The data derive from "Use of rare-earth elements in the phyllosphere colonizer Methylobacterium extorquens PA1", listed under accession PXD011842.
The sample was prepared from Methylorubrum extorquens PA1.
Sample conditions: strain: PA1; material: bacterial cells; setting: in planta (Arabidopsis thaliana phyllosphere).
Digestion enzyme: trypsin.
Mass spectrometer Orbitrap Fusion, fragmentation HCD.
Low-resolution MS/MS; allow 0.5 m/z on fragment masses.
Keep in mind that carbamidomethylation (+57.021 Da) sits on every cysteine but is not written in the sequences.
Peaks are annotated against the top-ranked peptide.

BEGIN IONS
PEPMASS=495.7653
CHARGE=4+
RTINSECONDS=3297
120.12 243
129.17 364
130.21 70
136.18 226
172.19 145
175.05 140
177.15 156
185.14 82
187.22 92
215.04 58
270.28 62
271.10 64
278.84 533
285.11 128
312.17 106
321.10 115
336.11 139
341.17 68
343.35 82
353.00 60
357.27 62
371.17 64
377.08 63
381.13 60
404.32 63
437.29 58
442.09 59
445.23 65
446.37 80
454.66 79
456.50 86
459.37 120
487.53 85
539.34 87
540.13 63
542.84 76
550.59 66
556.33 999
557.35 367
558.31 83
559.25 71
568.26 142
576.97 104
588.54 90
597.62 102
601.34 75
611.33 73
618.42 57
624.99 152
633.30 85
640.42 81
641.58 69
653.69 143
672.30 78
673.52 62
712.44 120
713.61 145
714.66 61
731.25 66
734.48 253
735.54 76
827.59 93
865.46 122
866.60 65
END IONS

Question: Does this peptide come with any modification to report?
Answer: No, none.

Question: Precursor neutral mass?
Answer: 1979.032 Da, which is the difference m/z − 1.00728 multiplied by 4.

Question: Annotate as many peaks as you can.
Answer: 120.12: F immonium | 136.18: Y immonium | 172.19: b3^2 | 175.05: y1 | 278.84: y4^2 | 312.17: y2 | 343.35: b3 | 459.37: y3 | 539.34: b5-18 or y4-17 | 556.33: y4 | 640.42: b6-18 | 712.44: y6 | 827.59: y7

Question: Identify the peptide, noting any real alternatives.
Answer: {"IKTLTTQGFYDGVPFHR": "98%"}